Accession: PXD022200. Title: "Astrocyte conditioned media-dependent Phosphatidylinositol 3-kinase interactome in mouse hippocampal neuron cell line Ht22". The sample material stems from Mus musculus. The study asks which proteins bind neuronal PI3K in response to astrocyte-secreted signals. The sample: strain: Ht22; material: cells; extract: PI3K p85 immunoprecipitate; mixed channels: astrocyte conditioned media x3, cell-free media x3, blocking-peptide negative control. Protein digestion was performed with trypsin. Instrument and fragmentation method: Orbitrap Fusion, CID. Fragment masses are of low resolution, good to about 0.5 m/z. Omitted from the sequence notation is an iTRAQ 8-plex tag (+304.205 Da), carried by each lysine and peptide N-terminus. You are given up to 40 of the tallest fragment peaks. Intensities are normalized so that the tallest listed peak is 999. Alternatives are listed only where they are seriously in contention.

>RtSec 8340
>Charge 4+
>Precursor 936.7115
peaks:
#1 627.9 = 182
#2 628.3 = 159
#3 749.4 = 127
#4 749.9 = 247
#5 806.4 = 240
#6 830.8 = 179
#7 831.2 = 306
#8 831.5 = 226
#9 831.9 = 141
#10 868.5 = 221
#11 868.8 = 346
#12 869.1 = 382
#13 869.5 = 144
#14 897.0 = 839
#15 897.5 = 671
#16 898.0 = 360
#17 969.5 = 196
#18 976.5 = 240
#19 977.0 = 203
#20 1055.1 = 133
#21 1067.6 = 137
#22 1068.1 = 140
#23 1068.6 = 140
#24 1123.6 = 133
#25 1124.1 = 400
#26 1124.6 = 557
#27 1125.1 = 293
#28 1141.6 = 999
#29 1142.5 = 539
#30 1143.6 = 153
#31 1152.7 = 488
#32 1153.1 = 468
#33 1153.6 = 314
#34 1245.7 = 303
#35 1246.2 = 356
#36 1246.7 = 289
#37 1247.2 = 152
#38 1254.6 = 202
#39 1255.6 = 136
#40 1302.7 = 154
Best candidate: GSLVALGFSDGQEARPEDIGWLN(deam)GYNETTGER [80%]
Fragment ions: 627.9: y11++, 749.4: y13++, 806.4: y7+, 897.0: b15++, 969.5: y8+, 976.5: y17++, 1067.6: b18++, 1123.6: y10-H2O+, 1124.1: b19++, 1141.6: y10+, 1142.5: y10+ 13C, 1152.7: b20++, 1245.7: b21++, 1254.6: y11+, 1255.6: y11+ 13C